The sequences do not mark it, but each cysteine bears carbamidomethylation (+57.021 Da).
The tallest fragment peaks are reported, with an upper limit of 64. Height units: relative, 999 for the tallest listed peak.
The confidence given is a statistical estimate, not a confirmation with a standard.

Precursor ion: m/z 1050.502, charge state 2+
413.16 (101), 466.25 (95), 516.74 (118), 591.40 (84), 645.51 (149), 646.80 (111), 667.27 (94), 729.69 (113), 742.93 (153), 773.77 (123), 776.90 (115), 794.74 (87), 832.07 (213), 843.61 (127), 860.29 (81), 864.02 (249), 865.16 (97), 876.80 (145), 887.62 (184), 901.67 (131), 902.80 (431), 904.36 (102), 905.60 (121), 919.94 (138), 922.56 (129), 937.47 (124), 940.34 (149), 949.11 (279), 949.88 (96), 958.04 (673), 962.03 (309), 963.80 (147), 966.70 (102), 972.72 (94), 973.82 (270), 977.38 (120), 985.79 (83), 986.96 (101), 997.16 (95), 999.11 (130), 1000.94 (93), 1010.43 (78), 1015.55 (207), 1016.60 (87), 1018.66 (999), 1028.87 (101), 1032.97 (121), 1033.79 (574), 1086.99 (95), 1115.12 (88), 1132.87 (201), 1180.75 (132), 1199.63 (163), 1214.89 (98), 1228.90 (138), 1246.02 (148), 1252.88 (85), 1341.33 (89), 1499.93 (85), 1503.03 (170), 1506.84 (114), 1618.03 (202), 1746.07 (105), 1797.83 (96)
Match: LMEYGNM(ox)LVMEQENVKR
Chance of being right: 0.90
Modified residues: oxidation on M7; Molecular formula: C88H146N24O29S3; Theoretical neutral mass: 2098.9850 Da; Share of listed intensity explained: 23%; Measured neutral mass: 2098.989 Da
Marked peaks:
y4 516.74
y5 645.51
y6 773.77
y7 902.80
b16^2 963.80
y8 1033.79
y9 1132.87
b10-H2O 1180.75
y10-NH3 1228.90
y10 1246.02
y12 1506.84
b15 1797.83

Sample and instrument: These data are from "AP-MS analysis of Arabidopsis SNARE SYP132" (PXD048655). Species sampled: Arabidopsis thaliana. Conditions of this sample: material: plasma membrane fraction, GFP-trap co-immunoprecipitate. The protein sample was treated with trypsin for digestion. Spectra from LTQ Orbitrap Elite, fragmentation method CID. Expect fragment mass errors of up to 0.5 m/z.